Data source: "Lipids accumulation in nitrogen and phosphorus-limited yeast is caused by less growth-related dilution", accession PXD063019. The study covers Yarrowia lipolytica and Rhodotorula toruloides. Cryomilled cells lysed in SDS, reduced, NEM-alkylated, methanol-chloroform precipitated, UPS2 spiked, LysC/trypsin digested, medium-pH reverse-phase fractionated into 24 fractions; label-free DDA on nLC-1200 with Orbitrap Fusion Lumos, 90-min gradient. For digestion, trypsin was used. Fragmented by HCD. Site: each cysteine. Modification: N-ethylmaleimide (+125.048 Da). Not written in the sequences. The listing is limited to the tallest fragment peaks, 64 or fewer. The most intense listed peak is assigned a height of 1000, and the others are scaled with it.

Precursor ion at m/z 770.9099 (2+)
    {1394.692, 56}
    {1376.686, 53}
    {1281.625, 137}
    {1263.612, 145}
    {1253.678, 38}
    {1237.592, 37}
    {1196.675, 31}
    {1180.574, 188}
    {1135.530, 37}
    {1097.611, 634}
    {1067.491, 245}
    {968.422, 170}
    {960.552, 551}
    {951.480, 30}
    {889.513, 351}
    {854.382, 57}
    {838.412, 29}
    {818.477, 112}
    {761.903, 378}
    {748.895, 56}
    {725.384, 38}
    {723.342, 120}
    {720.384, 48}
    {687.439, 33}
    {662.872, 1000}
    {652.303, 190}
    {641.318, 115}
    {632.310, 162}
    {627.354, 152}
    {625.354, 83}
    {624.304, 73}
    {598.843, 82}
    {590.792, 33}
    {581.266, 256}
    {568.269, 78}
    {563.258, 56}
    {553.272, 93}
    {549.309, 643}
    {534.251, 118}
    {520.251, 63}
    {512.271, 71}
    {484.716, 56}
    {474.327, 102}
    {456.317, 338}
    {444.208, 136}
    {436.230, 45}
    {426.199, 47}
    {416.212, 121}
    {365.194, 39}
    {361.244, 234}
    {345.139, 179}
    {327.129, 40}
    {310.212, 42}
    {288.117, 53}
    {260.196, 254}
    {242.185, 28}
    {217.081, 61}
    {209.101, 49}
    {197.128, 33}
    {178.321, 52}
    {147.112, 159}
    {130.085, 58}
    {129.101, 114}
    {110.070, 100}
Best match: TDAGVHAAMNVLTLK, 0.99
Modified residues: none | Chemical formula: C66H113N19O21S | Calculated mass: 1539.8079 Da | Intensity explained: 91% | Backbone bonds with an ion: 14 of 14 | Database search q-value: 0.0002 | Precursor neutral mass: 1539.805 Da | Stretches of unproven order: none
Peak annotations: {"Imm-H": 110.07, "y1-H2O": 129.10, "y1-NH3": 130.09, "y1": 147.11, "internal-HA": 209.10, "b2": 217.08, "y2-H2O": 242.19, "y2": 260.20, "b3": 288.12, "b4-H2O": 327.13, "b4": 345.14, "y3": 361.24, "internal-AGVH": 365.19, "a5": 416.21, "b5-H2O": 426.20, "b5": 444.21, "y4-H2O": 456.32, "y4": 474.33, "b10++": 484.72, "b11++": 534.25, "y10++": 549.31, "a6": 553.27, "b6-H2O": 563.26, "b6": 581.27, "b12++": 590.79, "y11++": 598.84, "a7": 624.30, "y12++": 627.35, "b13-H2O++": 632.31, "b13++": 641.32, "b7": 652.30, "y13++": 662.87, "y6": 687.44, "y14++": 720.38, "b8": 723.34, "precursor-H2O++": 761.90, "y7": 818.48, "b9": 854.38, "y8": 889.51, "y9": 960.55, "b10": 968.42, "b11": 1067.49, "y10": 1097.61, "b12": 1180.57, "y11": 1196.68, "b13-H2O": 1263.61, "b13": 1281.63, "b14-H2O": 1376.69}